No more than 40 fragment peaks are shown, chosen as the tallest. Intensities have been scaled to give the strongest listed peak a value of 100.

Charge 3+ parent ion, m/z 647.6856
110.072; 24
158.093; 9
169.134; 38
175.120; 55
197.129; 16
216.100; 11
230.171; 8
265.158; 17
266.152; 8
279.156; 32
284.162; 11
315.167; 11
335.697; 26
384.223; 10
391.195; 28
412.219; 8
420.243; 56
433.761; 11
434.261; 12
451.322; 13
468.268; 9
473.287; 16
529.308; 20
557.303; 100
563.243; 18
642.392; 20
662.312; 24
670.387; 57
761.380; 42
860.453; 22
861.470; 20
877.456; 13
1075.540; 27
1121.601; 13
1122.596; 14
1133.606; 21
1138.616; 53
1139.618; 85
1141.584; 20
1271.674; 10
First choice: [TMTpro]-DHLPVSQVVVGDTDR, 99%
Elemental formula: C77[13C]7H138N22[15N]2O28 | Calculated monoisotopic mass: 1940.0288 Da | Intensity explained: 71% | Cleavages seen: 11 of 14 | Protein: Contactin-associated protein-like 2 (Cntnap2, Q9CPW0) | Protein's organism: Mus musculus | Order not shown by the fragments: S6-Q7, G11-D12, T13-D14
Matched peaks:
110.072; 24 immonium H
158.093; 9 y1-NH3
169.134; 38 internal PV-CO
175.120; 55 y1
197.129; 16 internal PV
216.100; 11 internal SQ
230.171; 8 n/a
265.158; 17 n/a
266.152; 8 internal PVS-H2O
279.156; 32 b2(2+)
284.162; 11 internal PVS
315.167; 11 internal VSQ
335.697; 26 b3(2+)
384.223; 10 b4(2+)
391.195; 28 y3
412.219; 8 internal PVSQ
420.243; 56 b1
433.761; 11 b5(2+)
434.261; 12 b5(2+) 13C
451.322; 13 n/a
468.268; 9 b6-H2O(2+)
473.287; 16 n/a
529.308; 20 a2
557.303; 100 b2
563.243; 18 y5
642.392; 20 a3
662.312; 24 y6
670.387; 57 b3
761.380; 42 y7
860.453; 22 y8
861.470; 20 n/a
877.456; 13 n/a
1075.540; 27 y10
1121.601; 13 n/a
1122.596; 14 n/a
1133.606; 21 n/a
1138.616; 53 n/a
1139.618; 85 n/a
1141.584; 20 n/a
1271.674; 10 y12

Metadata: Sample organism: Mus musculus. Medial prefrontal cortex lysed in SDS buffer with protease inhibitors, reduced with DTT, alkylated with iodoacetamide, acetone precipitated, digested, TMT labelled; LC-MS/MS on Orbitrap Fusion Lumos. Enzyme used for proteolysis: trypsin. For these measurements the instrument was Orbitrap Fusion Lumos.